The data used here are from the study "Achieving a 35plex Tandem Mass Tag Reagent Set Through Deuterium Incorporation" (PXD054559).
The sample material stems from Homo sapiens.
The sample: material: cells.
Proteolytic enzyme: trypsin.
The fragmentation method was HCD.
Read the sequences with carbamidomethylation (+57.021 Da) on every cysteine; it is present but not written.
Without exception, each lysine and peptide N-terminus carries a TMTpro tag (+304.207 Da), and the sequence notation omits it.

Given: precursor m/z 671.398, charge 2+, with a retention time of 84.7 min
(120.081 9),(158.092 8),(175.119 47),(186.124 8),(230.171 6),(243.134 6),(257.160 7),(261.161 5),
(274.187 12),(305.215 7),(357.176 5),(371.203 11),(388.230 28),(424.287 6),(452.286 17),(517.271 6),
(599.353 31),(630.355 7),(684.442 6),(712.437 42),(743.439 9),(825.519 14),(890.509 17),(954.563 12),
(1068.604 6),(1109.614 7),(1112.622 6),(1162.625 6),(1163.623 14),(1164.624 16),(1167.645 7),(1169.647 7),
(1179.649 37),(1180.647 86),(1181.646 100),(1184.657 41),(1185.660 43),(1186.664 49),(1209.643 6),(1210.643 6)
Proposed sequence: FFLLENVR
Certainty: 99%
Close rivals: -
Modified residues: only the fixed ones | Taxon: Homo sapiens | Measured neutral mass: 1340.781 Da
Marked peaks: 175.119 is y1; 712.437 is b3; 599.353 is b2; 388.230 is y3; 452.286 is b1; 890.509 is y7; 825.519 is b4; 954.563 is b5; 274.187 is y2; 371.203 is y3-NH3; 120.081 is imm. F; 743.439 is y6; 158.092 is y1-NH3; 257.160 is y2-NH3; 630.355 is y5; 305.215 is cleaved tag; 1068.604 is b6; 424.287 is a1; 517.271 is y4; 684.442 is a3; 357.176 is internal LEN